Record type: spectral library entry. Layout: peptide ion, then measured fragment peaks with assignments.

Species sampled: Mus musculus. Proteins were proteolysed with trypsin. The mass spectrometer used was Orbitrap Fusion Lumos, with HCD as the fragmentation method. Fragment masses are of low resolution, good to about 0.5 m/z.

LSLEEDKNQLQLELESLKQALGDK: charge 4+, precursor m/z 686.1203
129.08	7	y1-H2O
147.01	6	y1
149.02	6	?
173.22	15	a2
185.14	4	?
197.15	4	?
201.11	19	b2
215.21	6	?
221.21	4	?
243.15	14	?
244.14	4	?
296.24	12	b3-H2O
319.15	5	y3
354.29	4	?
355.08	8	?
356.11	7	?
357.09	5	?
373.22	4	?
429.09	12	?
430.06	13	?
431.06	19	?
443.27	7	b4
473.89	7	?
481.40	4	?
510.26	4	?
515.69	6	?
519.06	9	?
520.30	5	?
529.60	7	?
537.73	4	?
601.19	10	?
631.53	11	y6
666.22	14	y12++
679.86	8	y18-H2O+++
722.54	20	y13++
761.27	20	?
767.42	39	y20+++
777.72	11	y14-H2O++
786.53	28	y14++
787.49	13	?
804.38	21	?
810.46	63	y21+++
848.18	100	y22+++
871.40	17	?
877.12	66	y23+++
877.87	24	?
929.63	5	b8
935.16	4	?
947.26	5	?
959.91	8	?
964.34	8	y17++
965.06	9	?
1021.07	4	?
1028.25	3	y18++
1058.79	5	?
1064.31	4	?
1088.92	5	?
1089.92	5	?
1103.28	1	?
1107.76	1	?
1132.74	1	?
1155.11	1	?
1170.71	2	?
1171.72	1	?
1201.82	4	y11
1202.69	2	y11 13C
1212.75	2	?
1215.27	1	?
1221.84	2	?
1242.19	2	?
1300.25	1	?
1330.80	1	y12
1331.66	4	?
1443.94	2	y13
1456.87	2	?
Estimated probability: 0.99